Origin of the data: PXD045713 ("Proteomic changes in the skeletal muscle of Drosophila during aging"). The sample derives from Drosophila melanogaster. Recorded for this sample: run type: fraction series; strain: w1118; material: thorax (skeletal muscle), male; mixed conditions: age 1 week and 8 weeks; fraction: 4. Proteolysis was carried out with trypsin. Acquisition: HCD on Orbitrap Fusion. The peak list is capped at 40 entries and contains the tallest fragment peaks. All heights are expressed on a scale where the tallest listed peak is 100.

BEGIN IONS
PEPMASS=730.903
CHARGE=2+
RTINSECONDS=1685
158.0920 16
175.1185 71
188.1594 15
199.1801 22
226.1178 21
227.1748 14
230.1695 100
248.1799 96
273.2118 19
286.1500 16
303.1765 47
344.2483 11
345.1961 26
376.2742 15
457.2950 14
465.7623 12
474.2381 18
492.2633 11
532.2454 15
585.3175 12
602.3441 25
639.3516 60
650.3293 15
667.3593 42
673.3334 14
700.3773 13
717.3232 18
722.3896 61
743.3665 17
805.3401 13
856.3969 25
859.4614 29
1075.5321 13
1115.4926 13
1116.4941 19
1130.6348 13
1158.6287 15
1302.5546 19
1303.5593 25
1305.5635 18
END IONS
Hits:
  (+229.16)-RTDNLTVEQR (99%)
Modified residues: a TMT 6/10/11-plex tag on the N-terminus
Chemical formula: C57[13C]4H106N19[15N]O21
Monoisotopic mass: 1459.7946 Da
Intensity explained: 41%
Cleavages seen: 5 of 9
Assignments: 230.1695 (whole tag) | 175.1185 (y1) | 722.3896 (precursor-NH3++) | 303.1765 (y2) | 859.4614 (y7) | 602.3441 (b3) | 158.0920 (y1-NH3) | 286.1500 (y2-NH3) | 1158.6287 (b8) | 1075.5321 (y9) | 1130.6348 (a8) | 465.7623 (b6++) | 585.3175 (b3-NH3)